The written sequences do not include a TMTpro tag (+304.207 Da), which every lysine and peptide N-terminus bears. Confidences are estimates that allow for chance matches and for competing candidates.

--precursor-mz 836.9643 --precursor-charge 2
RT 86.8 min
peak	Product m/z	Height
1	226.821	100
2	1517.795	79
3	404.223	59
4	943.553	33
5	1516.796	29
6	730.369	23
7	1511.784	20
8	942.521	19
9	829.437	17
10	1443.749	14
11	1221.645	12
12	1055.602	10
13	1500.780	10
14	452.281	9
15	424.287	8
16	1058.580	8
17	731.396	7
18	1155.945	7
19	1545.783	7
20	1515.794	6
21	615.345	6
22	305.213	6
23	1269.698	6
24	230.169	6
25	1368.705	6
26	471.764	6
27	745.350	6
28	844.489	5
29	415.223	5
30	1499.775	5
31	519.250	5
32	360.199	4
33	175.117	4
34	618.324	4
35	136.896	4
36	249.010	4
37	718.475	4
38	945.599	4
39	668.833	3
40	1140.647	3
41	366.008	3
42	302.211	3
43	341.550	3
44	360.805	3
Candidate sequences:
#1 FYDVLLVDTAGR (99%)
PTMs: only the fixed ones
Explained intensity: 41%
Fragment ions: y1 175.117; cleaved tag 305.213; y4 404.223; a1 424.287; b1 452.281; y5 519.250; b2 615.345; y6 618.324; b3 730.369; y7 731.396; b4 829.437; y8 844.489; b5 942.521; y9 943.553; b6 1055.602; y10 1058.580; y11 1221.645; b8 1269.698

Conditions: Proteins were proteolysed with trypsin. For these measurements the instrument was Orbitrap Fusion Lumos.